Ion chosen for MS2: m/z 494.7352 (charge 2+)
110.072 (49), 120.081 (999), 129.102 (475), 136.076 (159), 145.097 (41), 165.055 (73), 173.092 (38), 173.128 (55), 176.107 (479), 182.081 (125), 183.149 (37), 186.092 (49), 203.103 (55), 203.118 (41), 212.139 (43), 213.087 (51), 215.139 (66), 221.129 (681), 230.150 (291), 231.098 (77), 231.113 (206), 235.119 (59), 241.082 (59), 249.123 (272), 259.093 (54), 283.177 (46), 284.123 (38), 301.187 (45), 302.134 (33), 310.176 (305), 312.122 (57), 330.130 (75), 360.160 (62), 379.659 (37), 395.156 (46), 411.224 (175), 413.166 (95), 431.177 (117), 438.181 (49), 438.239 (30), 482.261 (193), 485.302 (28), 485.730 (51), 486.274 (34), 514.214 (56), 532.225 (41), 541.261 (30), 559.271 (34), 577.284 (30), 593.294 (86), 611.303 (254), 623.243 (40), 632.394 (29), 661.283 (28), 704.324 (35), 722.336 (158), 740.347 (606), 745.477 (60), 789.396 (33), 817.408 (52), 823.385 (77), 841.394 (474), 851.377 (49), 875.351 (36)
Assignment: FTEEATKY (confident, 99%)
PTMs: none; Chemical formula: C45H65N9O16; Mass error: +0.9 ppm; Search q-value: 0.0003; Protein's organism: Homo sapiens; Order taken from the database: none
Fragment annotation: imm F = 120.081 | imm Y = 136.076 | int(AT-CO) = 145.097 | int(AT) = 173.092 | y1 = 182.081 | int(TE-CO) = 203.103 | int(TK-H2O) = 212.139 | int(TE-H2O) = 213.087 | a2 = 221.129 | int(TK) = 230.150 | int(TE) = 231.098 | b2-H2O = 231.113 | int(EE-H2O) = 241.082 | b2 = 249.123 | int(EE) = 259.093 | int(ATK-H2O) = 283.177 | int(EAT-H2O) = 284.123 | int(ATK) = 301.187 | int(EAT) = 302.134 | y2 = 310.176 | int(EEA) = 330.130 | b3-H2O = 360.160 | y3 = 411.224 | int(TEEA) = 431.177 | y4 = 482.261 | precursor-H2O++ = 485.730 | y5-H2O = 593.294 | y5 = 611.303 | b6-H2O = 661.283 | y6-H2O = 722.336 | y6 = 740.347 | y7-H2O = 823.385 | y7 = 841.394

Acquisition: Sample: Homo sapiens. Conditions of this sample: extract: HLA-I bound peptides (immunoprecipitation). Note that the peptides were measured with no protease digestion. The measurements used Orbitrap Fusion Lumos as the mass spectrometer and HCD for fragmentation.